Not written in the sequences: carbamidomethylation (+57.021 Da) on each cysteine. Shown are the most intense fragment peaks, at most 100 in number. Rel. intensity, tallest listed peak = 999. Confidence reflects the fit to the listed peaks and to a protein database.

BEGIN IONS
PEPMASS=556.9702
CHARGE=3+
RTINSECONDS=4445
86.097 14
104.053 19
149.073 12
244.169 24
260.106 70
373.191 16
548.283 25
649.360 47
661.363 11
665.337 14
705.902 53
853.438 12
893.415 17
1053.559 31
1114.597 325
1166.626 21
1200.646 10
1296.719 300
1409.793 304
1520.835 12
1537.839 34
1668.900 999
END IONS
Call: MQLPEELRVEVTPK
How sure: strong
Modifications: none; Chemical formula: C73H125N19O23S; Bonds covered: 4 of 13; Protein match: ATP-dependent protease ATPase subunit HslU (hslU, Q3KJB6)
Explained peaks: 86.10 [immonium L/I], 104.05 [immonium M], 244.17 [y2], 260.11 [b2], 373.19 [b3], 1296.72 [y11], 1409.79 [y12], 1520.84 [y13-17], 1537.84 [y13], 1668.90 [prec]

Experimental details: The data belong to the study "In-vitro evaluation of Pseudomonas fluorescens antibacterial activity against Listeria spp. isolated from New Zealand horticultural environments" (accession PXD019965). Sample source (organism): Pseudomonas fluorescens. Sample details: material: cells; medium: BHI broth; time: 24 h growth; extract: whole-cell lysate, tryptic digest. Protease used: trypsin. The data come from TripleTOF 6600.